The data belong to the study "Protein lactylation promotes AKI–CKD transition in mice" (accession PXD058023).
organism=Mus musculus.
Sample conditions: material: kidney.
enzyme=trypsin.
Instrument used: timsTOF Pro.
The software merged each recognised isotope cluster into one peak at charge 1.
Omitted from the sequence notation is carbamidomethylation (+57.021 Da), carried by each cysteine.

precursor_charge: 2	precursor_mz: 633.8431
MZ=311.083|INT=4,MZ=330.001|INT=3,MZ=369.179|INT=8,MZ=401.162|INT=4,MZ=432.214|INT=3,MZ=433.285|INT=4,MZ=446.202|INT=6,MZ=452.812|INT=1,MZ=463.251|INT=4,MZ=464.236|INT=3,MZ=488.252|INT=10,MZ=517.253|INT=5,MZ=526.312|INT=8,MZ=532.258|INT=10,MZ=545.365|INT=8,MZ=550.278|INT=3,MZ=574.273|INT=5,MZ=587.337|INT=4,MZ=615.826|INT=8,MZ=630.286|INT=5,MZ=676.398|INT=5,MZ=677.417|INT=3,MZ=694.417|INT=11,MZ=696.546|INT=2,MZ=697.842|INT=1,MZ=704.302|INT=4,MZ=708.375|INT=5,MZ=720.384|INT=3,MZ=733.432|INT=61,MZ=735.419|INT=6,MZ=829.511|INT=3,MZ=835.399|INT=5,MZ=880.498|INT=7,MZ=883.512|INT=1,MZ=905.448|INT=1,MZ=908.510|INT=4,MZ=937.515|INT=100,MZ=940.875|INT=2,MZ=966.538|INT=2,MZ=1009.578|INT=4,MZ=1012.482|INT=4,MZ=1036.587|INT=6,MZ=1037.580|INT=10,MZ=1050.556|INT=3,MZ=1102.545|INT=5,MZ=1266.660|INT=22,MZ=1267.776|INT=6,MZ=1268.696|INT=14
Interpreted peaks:
* 545.37 = y4
* 676.40 = y5
* 733.43 = y6
* 880.50 = y7
* 937.52 = y8
* 1036.59 = y9
* 835.40 = b8
* 369.18 = b4-H2O
* 704.30 = b7-H2O
* 1102.55 = b10-H2O
Likeliest peptide: ETVGFGMLK(hib)AK (prob. 55%) or ETVGFGMLKAK(hib) (prob. 35%)
Same sequence; the site is what is uncertain.
Precursor neutral mass: 1265.672 Da